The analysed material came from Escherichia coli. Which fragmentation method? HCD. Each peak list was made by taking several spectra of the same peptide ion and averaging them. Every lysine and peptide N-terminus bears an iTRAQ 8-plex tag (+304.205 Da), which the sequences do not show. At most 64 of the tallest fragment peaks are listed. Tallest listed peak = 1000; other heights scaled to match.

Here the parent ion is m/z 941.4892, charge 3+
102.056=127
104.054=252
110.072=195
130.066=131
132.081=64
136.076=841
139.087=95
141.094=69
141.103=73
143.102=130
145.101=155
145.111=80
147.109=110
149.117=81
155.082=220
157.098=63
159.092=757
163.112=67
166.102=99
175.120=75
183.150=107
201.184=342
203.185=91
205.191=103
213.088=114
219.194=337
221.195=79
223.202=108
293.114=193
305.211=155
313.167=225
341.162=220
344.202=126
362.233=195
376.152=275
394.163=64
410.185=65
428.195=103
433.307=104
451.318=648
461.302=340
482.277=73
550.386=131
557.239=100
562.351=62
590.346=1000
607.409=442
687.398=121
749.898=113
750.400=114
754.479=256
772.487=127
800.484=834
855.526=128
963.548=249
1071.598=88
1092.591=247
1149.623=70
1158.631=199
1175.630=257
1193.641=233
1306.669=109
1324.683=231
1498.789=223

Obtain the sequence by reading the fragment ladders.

The precursor sits at m/z 941.4892 with charge 3+, so the neutral mass is 2821.446 Da.

Reading the y ions from the C-terminus, with water plus a proton (19.018) as the start:
y1 451.318: +432.300 = K(+304.21)
y2 550.386: +99.068 = V
y3 607.409: +57.023 = G
y4 754.479: +147.070 = F
y5 855.526: +101.047 = T
y7 1071.598: +216.072 = a gap that fits D + T, or E + S (order open)
y8 1158.631: +87.033 = S
y(n) 1498.789: +340.158 = an open gap
From the final y ion to the full peptide (MH+): 1323.66 = an open gap

From a start of one proton (1.007), the b ions read from the N-terminal end:
b1 362.233: +361.226 = G with the terminal +304.21
b2 461.302: +99.069 = V
b3 590.346: +129.044 = E
b4 687.398: +97.052 = P
b5 800.484: +113.086 = L/I
b6 963.548: +163.064 = Y
b7 1092.591: +129.043 = E
b8 1193.641: +101.050 = T
b9 1324.683: +131.042 = M

Putting the steps together: GVEPLYETM[340.158]S[216.072]TFGVK. This is not a full sequence. I and L are not distinguished.

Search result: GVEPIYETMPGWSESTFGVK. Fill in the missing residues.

PGW accounts for the 340.158 gap (calc. 340.154).
ES accounts for the 216.072 gap (calc. 216.075).
Its calculated mass is 2821.446 Da, and the precursor gives 2821.446.

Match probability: 99%
Fragment matches:
| m/z | ion |
|---|---|
| 451.318 | y(1) |
| 550.386 | y(2) |
| 607.409 | y(3) |
| 754.479 | y(4) |
| 855.526 | y(5) |
| 1071.598 | y(7) |
| 1158.631 | y(8) |
| 1498.789 | y(11) |
| 749.898 | y(11)++ |
| 362.233 | b(1) |
| 461.302 | b(2) |
| 590.346 | b(3) |
| 687.398 | b(4) |
| 800.484 | b(5) |
| 963.548 | b(6) |
| 1092.591 | b(7) |
| 1193.641 | b(8) |
| 1324.683 | b(9) |
| 1175.630 | b(8)-H2O |
| 1306.669 | b(9)-H2O |
| 433.307 | a(2) |
| 562.351 | a(3) |
| 772.487 | a(5) |
| 155.082 | int. PG |
| 157.098 | int. GV |
| 293.114 | int. YE |
| 341.162 | int. PGW |
| 376.152 | int. YET-H2O |
| 394.163 | int. YET |
| 428.195 | int. PGWS |
| 557.239 | int. PGWSE |
| 102.056 | E immonium |
| 104.054 | M immonium |
| 136.076 | Y immonium |
| 159.092 | W immonium |
| 305.211 | intact tag |
| 750.400 | y(11)++ M+1 |